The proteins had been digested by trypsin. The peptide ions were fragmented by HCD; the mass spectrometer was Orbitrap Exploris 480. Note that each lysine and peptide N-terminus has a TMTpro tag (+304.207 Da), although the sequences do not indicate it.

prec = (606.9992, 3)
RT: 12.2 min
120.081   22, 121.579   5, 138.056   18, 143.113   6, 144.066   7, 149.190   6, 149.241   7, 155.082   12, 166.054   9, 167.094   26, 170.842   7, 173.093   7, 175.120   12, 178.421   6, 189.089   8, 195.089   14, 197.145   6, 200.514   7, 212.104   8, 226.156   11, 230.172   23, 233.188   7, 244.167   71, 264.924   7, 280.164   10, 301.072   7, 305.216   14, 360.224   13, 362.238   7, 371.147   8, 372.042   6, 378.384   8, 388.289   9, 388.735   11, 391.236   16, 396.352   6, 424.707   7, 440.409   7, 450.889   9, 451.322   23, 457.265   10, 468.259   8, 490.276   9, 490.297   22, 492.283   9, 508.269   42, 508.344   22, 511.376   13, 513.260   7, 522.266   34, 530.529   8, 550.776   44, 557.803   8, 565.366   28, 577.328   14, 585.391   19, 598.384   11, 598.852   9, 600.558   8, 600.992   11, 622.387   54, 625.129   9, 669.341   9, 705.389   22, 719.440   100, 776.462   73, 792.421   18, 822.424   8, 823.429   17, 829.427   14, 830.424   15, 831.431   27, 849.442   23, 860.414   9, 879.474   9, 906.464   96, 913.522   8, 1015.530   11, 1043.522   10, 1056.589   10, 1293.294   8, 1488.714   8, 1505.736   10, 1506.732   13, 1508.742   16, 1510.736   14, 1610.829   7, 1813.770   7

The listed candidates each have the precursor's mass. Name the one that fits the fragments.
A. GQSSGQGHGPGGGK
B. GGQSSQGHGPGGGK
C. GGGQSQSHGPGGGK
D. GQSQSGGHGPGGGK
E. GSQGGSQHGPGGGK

D, that is, GQSQSGGHGPGGGK. Ion types: b and y; matched: 18 for A, 16 for B, 15 for C, 21 for D and 16 for E.

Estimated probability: 0.99
What each peak is:
int GP	155.082
int GH-CO	167.094
int GH	195.089
int GPG	212.104
whole tag	305.216
y5++	360.224
b1+	362.238
y6++	388.735
y1+	451.322
y7++	457.265
b2+	490.297
y2+	508.344
b8-H2O++	513.260
b8++	522.266
b9++	550.776
y10++	557.803
y3+	565.366
b3+	577.328
precursor-H2O+++	600.992
y4+	622.387
b4+	705.389
y5+	719.440
y6+	776.462
b5+	792.421
b6-H2O+	831.431
b6+	849.442
b7+	906.464
y7+	913.522
a8+	1015.530
b8+	1043.522